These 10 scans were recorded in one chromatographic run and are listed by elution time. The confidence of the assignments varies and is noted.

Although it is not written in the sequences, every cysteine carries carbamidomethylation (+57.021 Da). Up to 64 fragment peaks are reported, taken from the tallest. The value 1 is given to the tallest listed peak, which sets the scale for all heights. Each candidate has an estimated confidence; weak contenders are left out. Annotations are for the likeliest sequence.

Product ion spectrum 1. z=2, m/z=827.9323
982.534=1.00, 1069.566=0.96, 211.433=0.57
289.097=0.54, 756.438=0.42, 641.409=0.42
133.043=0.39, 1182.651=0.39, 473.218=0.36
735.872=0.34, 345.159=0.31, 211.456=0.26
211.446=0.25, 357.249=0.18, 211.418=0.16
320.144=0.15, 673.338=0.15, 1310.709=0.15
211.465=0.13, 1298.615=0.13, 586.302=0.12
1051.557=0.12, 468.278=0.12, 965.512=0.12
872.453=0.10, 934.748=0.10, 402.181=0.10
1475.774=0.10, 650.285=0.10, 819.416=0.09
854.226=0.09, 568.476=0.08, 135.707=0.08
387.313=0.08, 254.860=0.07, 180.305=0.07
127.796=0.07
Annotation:
357.25: y3 +PLK
641.41: y5 +RQ
756.44: y6 +N[+0.9840]
982.53: y8 +PE
1069.57: y9 +S
1182.65: y10 +L
1310.71: y11 +Q
735.87: y12^2 +C
345.16: b3 +ALC
473.22: b4 +Q
586.30: b5 +L
673.34: b6 +S
1298.62: b11
468.28: y4-17
965.51: y8-17
1051.56: y9-18
819.42: parent-17^2
289.10: internal CQ
402.18: internal LCQ
133.04: immonium C(cam)
Assignment: ALCQLSPEN[+0.9840]RQPLK - near certain, 98%
Elemental formula: C70H119N21O23S
Calculated mass: 1653.8508 Da
Explained intensity: 72%
Taxon: Synechocystis sp.

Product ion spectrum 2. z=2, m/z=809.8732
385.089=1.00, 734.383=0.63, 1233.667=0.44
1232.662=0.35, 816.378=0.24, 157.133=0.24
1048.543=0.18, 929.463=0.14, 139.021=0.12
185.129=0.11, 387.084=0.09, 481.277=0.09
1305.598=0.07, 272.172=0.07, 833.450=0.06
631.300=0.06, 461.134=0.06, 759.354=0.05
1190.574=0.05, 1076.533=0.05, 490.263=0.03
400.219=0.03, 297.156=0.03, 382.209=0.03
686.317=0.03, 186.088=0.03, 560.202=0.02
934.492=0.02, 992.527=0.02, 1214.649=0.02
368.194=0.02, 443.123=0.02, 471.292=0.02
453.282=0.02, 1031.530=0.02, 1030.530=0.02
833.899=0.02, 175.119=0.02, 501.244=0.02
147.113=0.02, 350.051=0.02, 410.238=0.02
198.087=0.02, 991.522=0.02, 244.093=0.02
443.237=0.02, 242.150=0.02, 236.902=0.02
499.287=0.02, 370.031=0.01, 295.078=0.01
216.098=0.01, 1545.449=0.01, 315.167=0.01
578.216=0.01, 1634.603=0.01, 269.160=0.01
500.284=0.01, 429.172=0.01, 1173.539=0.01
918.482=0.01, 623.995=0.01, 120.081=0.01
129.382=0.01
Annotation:
175.12: y1 +R
272.17: y2 +P
443.24: y4 +GN
631.30: y6 +GM
759.35: y7 +Q
816.38: y8 +G
929.46: y9 +L
1076.53: y10 +F
1190.57: y11 +N
1305.60: y12 +N[+0.9840]
186.09: b2 +GQ
429.17: b4 +QN[+0.9840]
1173.54: y11-17
120.08: immonium F
Assignment: GQQN[+0.9840]NFLGQGMGNPR - near certain, 99%
Elemental formula: C66H103N23O23S
Calculated mass: 1617.7318 Da
Explained intensity: 17%
Taxon: Synechocystis sp.

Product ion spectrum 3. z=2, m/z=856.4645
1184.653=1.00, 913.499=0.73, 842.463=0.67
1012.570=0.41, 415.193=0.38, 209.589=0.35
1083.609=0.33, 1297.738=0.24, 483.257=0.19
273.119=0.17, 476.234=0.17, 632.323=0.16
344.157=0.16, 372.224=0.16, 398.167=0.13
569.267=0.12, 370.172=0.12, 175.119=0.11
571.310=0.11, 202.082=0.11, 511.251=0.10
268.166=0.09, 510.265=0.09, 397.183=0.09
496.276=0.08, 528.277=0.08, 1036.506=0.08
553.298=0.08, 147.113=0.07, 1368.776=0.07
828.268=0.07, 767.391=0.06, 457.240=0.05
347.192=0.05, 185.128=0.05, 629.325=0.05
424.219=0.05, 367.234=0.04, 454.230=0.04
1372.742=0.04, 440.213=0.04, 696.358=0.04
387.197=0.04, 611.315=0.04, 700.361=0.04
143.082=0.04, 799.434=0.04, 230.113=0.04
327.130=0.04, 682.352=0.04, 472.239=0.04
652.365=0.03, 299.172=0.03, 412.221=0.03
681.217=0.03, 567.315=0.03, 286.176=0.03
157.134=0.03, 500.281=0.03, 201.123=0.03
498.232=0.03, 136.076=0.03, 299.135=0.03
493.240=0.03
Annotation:
147.11: y1 +K
347.19: y3 +AE
476.23: y4 +E
632.32: y6 +GV
842.46: y8 +PL
913.50: y9 +A
1012.57: y10 +V
1083.61: y11 +A
1184.65: y12 +T
1297.74: y13 +I
1368.78: y14 +A
143.08: b2 +AA
230.11: b3 +S
344.16: b4 +N
415.19: b5 +A
528.28: b6 +I
629.33: b7 +T
700.36: b8 +A
799.43: b9 +V
327.13: b4-17
397.18: b5-18
398.17: b5-17
510.27: b6-18
511.25: b6-17
611.32: b7-18
682.35: b8-18
387.20: a5
500.28: a6
157.13: internal AI-28
185.13: internal AI
202.08: internal SN
268.17: internal VAP
273.12: internal ASN
286.18: internal AIT
299.17: internal NAI
367.23: internal PLGV
496.28: internal PLGVE
567.32: internal PLGVEA
Assignment: AASNAITAVAPLGVEAEK - near certain, 99%
Elemental formula: C74H126N20O26
Calculated mass: 1710.9152 Da
Explained intensity: 75%
Taxon: Synechocystis sp.

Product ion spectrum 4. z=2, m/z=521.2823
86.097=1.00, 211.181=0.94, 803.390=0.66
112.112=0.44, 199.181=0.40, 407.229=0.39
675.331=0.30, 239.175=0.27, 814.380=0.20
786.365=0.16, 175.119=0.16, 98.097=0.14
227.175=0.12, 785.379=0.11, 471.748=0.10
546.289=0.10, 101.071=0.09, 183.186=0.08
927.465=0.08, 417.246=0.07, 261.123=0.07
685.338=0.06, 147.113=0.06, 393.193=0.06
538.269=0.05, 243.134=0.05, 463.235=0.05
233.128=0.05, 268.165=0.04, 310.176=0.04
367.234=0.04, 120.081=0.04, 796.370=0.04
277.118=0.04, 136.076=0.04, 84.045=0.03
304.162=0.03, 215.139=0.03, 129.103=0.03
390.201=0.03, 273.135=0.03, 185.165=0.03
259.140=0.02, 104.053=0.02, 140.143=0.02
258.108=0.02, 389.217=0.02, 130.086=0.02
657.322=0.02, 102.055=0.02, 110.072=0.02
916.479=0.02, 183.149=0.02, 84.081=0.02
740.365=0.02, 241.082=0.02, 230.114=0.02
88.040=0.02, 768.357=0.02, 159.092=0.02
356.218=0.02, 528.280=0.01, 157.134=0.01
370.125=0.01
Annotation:
175.12: y1 +R
304.16: y2 +E
417.25: y3 +L
546.29: y4 +E
675.33: y5 +E
803.39: y6 +Q
916.48: y7 +L
239.18: b2 +[+26.0157]-VL
367.23: b3 +Q
528.28: y4-18
657.32: y5-18
785.38: y6-18
786.37: y6-17
393.19: y6-18^2
98.10: a1
211.18: a2
215.14: internal EL-28
230.11: internal QE-28
243.13: internal EL
258.11: internal QE
84.05: immonium E-18
86.10: immonium L/I
101.07: immonium Q
102.06: immonium E
Assignment: [+26.0157]-VLQEELER - likely, 80%

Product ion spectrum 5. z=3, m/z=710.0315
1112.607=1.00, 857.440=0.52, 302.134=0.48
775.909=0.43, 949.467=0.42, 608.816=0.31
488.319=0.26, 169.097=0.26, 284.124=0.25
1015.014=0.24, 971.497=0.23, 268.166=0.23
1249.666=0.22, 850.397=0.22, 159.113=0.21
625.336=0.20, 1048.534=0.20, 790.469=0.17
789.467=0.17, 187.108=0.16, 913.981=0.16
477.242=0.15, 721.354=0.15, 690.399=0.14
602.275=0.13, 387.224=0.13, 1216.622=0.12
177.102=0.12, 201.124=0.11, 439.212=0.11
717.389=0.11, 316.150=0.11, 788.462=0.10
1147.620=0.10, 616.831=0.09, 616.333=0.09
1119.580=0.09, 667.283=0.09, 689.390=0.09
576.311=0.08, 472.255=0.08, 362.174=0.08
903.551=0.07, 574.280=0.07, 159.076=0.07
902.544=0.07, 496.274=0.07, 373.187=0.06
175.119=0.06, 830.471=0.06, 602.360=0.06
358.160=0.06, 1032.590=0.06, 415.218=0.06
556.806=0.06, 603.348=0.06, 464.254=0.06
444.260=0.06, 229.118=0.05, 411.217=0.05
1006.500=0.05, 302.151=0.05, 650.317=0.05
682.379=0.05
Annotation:
175.12: y1 +R
488.32: y4 +LTV
603.35: y5 +N[+0.9840]
717.39: y6 +N
830.47: y7 +L
1112.61: y10 +PNA
556.81: y10^2
1249.67: y11 +H
625.34: y11^2
775.91: y14^2 +GMI
857.44: y15^2 +Y
913.98: y16^2 +L
971.50: y17^2 +D
1015.01: y18^2 +S
187.11: b2 +VS
302.13: b3 +D
415.22: b4 +L
616.33: y11-18^2
1006.50: y18-17^2
169.10: b2-18
284.12: b3-18
159.11: a2
387.22: a4
201.12: internal TV
229.12: internal DL
302.15: internal GMI
316.15: internal SDL
439.21: internal GMIH
616.83: y11-18^2 M+1
Assignment: VSDLYGMIHPNALNN[+0.9840]LTVR - likely, 65%; VSDLYGMIHPNALN[+0.9840]NLTVR - long shot, 35%
Taxon: Synechocystis sp.

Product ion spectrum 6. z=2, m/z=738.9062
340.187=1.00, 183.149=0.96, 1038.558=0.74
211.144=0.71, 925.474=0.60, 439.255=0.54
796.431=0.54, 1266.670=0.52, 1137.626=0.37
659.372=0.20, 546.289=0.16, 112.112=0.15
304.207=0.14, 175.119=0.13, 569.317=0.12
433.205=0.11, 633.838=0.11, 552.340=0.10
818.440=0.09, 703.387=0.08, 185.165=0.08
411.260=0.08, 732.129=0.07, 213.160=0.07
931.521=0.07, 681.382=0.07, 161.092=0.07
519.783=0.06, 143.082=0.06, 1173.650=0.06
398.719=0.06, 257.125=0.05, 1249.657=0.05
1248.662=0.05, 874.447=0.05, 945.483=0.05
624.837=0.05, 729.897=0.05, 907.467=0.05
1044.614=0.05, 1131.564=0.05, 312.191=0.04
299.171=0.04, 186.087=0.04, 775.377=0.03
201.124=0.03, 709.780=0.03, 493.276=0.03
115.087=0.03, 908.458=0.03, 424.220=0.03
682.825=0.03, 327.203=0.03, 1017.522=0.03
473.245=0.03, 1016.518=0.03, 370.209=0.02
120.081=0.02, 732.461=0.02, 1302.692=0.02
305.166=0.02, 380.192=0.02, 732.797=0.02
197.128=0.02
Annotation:
175.12: y1 +R
433.21: y3 +EE
546.29: y4 +L
659.37: y5 +L
796.43: y6 +H
398.72: y6^2
925.47: y7 +E
1038.56: y8 +L
519.78: y8^2
1137.63: y9 +V
569.32: y9^2
1266.67: y10 +E
633.84: y10^2
211.14: b2 +[+26.0157]-AL
340.19: b3 +E
439.26: b4 +V
552.34: b5 +L
681.38: b6 +E
818.44: b7 +H
931.52: b8 +L
1044.61: b9 +L
1173.65: b10 +E
1302.69: b11 +E
907.47: y7-18
1248.66: y10-18
624.84: y10-18^2
183.15: a2
312.19: a3
411.26: a4
729.90: parent-18^2
185.17: internal VL-28
213.16: internal VL
380.19: internal LEH
493.28: internal LEHL
1249.66: y10-18 M+1
Assignment: [+26.0157]-ALEVLEHLLEER - long shot, 30%

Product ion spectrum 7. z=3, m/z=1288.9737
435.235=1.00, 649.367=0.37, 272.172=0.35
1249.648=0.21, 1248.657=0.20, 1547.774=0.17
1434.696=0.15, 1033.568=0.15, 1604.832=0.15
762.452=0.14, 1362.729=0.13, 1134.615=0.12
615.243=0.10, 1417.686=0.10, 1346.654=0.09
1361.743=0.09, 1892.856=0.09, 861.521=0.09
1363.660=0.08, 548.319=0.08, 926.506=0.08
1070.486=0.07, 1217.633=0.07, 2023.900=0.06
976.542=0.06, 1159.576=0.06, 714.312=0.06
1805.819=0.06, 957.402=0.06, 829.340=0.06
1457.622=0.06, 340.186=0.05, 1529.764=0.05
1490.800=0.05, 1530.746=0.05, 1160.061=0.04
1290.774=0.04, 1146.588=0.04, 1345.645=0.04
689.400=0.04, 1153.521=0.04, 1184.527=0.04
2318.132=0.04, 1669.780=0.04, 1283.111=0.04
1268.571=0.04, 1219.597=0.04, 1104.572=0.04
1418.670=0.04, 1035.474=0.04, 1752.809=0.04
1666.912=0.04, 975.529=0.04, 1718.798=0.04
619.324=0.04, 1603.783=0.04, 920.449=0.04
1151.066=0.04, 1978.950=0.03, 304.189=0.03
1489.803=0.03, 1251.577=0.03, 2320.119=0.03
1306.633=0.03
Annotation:
272.17: y2 +PR
435.24: y3 +Y
548.32: y4 +I
649.37: y5 +T
762.45: y6 +I
861.52: y7 +V
976.54: y8 +D
1033.57: y9 +G
1134.62: y10 +T
1248.66: y11 +N
1361.74: y12 +L
1489.80: y13 +Q
1604.83: y14 +N[+0.9840]
1978.95: y17 +CDV
2318.13: y20 +PIE
1159.58: y20^2
689.40: b6
975.53: b9 +NTA
1104.57: b10 +E
1219.60: b11 +D
1306.63: b12 +S
1363.66: b13 +G
1434.70: b14 +A
1547.77: b15 +L
1151.07: y20-17^2
1345.65: b13-18
1529.76: b15-18
1530.75: b15-17
340.19: internal PIE
615.24: internal PIECD
619.32: internal PIFFN
714.31: internal PIECDV
1490.80: y13 M+1
Assignment: IAPIFFNTAEDSGALPIECDVN[+0.9840]QLNTGDVITIYPR - likely, 65%; IAPIFFNTAEDSGALPIECDVNQLN[+0.9840]TGDVITIYPR - long shot, 30%; IAPIFFNTAEDSGALPIECDVNQ[+0.9840]LNTGDVITIYPR - long shot, 5%
Taxon: Synechocystis sp.

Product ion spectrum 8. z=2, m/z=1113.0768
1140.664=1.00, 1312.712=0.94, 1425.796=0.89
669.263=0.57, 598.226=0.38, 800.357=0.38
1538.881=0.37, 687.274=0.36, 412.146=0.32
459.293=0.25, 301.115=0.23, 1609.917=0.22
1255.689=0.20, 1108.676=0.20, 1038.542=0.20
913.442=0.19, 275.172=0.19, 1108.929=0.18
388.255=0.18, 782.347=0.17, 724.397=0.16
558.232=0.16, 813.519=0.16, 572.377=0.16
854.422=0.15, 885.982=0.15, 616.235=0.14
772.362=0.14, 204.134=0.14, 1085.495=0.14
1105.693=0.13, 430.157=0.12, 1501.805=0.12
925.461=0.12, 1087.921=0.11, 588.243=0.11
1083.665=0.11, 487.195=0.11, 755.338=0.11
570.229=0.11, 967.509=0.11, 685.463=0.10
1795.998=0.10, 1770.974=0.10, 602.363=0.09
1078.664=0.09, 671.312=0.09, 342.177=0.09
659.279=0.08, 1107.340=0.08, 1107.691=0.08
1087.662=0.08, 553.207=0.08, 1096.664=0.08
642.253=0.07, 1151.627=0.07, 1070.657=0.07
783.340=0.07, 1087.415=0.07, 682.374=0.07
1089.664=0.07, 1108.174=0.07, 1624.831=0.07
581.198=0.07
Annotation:
204.13: y2 +GK
275.17: y3 +A
388.26: y4 +L
459.29: y5 +A
572.38: y6 +L
685.46: y7 +L
813.52: y9 +GA
1140.66: y12 +PTE
1255.69: y13 +D
1312.71: y14 +G
1425.80: y15 +L
1538.88: y16 +I
1609.92: y17 +A
1796.00: y18 +W
430.16: b4
616.24: b5 +W
687.27: b6 +A
800.36: b7 +I
913.44: b8 +L
1085.50: b10 +GD
412.15: b4-18
598.23: b5-18
669.26: b6-18
782.35: b7-18
588.24: a5
659.28: a6
772.36: a7
301.12: internal N[+0.9840]GQ
487.20: internal N[+0.9840]GQW
Assignment: EN[+0.9840]GQWAILGDPTEGALLALAGK - likely, 70%; ENGQ[+0.9840]WAILGDPTEGALLALAGK - long shot, 25%
Taxon: Synechocystis sp.

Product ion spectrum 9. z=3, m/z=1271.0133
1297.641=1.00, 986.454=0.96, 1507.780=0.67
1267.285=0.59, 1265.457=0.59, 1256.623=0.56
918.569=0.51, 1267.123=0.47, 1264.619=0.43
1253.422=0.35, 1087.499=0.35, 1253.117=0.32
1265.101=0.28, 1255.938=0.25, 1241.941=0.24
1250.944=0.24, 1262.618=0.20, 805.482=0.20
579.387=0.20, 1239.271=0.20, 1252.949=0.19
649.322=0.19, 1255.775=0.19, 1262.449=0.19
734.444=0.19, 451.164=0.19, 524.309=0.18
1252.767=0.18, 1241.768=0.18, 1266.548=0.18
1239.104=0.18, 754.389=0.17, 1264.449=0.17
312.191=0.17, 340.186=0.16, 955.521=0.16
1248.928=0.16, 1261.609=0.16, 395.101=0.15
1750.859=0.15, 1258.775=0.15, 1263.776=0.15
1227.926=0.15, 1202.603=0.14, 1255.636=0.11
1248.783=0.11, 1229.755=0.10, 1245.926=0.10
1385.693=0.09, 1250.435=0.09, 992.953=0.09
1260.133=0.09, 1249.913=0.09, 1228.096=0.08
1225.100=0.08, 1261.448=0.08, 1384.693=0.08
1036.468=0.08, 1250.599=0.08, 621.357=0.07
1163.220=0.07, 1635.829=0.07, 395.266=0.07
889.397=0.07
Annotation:
889.40: y8
986.45: y9 +P
1087.50: y10 +T
1297.64: y12 +PL
649.32: y12^2
1507.78: y14 +PL
754.39: y14^2
1635.83: y15 +Q
1750.86: y16 +D
395.27: b4
524.31: b5 +E
621.36: b6 +P
734.44: b7 +L
805.48: b8 +A
918.57: b9 +I
312.19: internal PLT
340.19: internal PLE
Assignment: LAPLEPLAIPQLADLGFIWDQPLPLTPGEEAAEQR selected as M+2 - very likely, 90%
Elemental formula: C176H274N42O52
Calculated mass: 3808.0087 Da
Explained intensity: 36%
Taxon: Synechocystis sp.

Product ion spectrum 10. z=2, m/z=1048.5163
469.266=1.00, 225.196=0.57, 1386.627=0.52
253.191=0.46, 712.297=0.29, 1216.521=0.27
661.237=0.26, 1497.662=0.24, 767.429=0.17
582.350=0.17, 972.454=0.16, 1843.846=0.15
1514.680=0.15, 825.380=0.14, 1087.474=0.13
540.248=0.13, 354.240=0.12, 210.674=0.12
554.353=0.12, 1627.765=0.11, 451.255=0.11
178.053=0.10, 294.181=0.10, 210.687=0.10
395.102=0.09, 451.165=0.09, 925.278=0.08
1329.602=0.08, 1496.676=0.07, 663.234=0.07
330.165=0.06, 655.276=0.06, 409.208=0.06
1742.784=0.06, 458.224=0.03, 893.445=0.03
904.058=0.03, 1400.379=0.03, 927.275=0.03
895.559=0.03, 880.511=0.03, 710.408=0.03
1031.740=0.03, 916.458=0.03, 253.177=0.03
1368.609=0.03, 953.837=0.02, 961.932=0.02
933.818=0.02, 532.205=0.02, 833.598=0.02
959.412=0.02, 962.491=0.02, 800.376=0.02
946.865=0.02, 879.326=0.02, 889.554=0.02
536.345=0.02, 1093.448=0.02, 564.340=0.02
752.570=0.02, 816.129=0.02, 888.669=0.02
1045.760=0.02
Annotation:
294.18: y2 +FK
409.21: y3 +D
540.25: y4 +M
655.28: y5 +D
712.30: y6 +G
825.38: y7 +L
972.45: y8 +F
1087.47: y9 +D
1216.52: y10 +E
1329.60: y11 +I
1386.63: y12 +G
1514.68: y13 +Q
1627.77: y14 +I
1742.78: y15 +D
1843.85: y16 +T
253.19: b2 +[+26.0157]-IL
354.24: b3 +T
469.27: b4 +D
582.35: b5 +I
710.41: b6 +Q
767.43: b7 +G
880.51: b8 +I
1368.61: y12-18
1496.68: y13-18
1497.66: y13-17
451.26: b4-18
564.34: b5-18
225.20: a2
554.35: a5
330.17: internal LTD
458.22: internal TDIQ
Assignment: [+26.0157]-ILTDIQGIEDFLGDMDFK - very likely, 85%
Calculated mass: 2095.0184 Da
Explained intensity: 79%
Taxon: Synechocystis sp.

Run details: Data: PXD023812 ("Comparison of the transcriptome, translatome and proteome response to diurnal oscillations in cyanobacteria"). Source organism: Synechocystis sp. PCC 6803 substr. GT-I. Sample conditions: strain: PCC 6803 substrain GT-I; material: cells; medium: BG-11; setting: turbidostat photobioreactor, artificial day-night light regime, 7% CO2. The enzyme used for digestion was trypsin. For these measurements the instrument was Q Exactive HF and fragmentation was done by HCD.